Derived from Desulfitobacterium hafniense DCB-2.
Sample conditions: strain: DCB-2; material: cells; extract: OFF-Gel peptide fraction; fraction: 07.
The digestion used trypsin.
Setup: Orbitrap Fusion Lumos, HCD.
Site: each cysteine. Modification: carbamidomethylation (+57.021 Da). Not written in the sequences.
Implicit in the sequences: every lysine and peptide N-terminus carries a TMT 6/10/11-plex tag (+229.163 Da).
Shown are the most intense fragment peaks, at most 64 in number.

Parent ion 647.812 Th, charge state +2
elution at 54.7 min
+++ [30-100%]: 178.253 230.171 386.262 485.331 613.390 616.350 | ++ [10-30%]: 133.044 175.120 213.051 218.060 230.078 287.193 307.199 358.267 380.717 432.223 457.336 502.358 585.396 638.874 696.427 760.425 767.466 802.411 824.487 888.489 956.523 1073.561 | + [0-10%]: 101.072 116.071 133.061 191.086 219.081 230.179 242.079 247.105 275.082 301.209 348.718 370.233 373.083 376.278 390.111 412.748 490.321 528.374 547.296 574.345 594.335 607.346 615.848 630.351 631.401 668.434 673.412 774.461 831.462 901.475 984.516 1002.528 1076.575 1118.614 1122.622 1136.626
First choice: GVVQM[Oxidation]AGCNN (99%)
PTMs: oxidation on M5 | Theoretical neutral mass: 1293.6008 Da | Matched intensity: 52% | Cleavages seen: 9 of 9 | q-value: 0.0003 | Source protein: Carbon monoxide dehydrogenase (Dhaf_2798, B8FXA3) | Residues: 460-469 | Observed mass: 1293.609 Da | Termini: one end was not made by the enzyme
Peak labels:
101.07: Imm-Q
133.04: Imm-C(cam)
133.06: y1
230.08: y2-NH3
230.17: whole tag
247.11: y2
287.19: b1
358.27: a2
386.26: b2
390.11: y3-NH3
457.34: a3
485.33: b3
585.40: a4
613.39: b4
696.43: b5-CH4SO
760.43: b5
767.47: b6-CH4SO
824.49: b7-CH4SO
831.46: b6
888.49: b7
984.52: b8-CH4SO